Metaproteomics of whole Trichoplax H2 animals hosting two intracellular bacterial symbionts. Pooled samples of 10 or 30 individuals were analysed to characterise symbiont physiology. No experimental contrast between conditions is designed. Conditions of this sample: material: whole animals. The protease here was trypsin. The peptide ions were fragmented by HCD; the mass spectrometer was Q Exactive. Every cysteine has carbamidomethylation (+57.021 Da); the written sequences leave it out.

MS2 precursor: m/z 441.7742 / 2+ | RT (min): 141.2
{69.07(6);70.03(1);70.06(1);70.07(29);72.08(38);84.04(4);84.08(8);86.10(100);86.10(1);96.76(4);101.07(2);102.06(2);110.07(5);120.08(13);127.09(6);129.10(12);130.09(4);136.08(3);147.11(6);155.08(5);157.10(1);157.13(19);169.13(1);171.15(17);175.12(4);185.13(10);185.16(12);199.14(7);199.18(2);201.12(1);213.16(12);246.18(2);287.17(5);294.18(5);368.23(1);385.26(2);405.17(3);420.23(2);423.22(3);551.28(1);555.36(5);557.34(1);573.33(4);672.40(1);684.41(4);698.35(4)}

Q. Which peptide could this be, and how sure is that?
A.
1. VVEGLPLR (0.85)
2. something unlisted (0.15)

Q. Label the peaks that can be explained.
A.
y1	175.12
y3	385.26
y5	555.36
y6	684.41
b2	199.14
y3-NH3	368.23
a2	171.15
Imm-P	70.07
Imm-V	72.08
Imm-E-H2O	84.04
Imm-L/I	86.10
Imm-E	102.06

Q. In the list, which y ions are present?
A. y1, y3, y5 and y6.

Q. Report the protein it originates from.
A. Uncharacterized protein (TRIADDRAFT_32264, B3SAJ0, Trichoplax adhaerens), residues 62 to 69.

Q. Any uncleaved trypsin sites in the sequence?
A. None.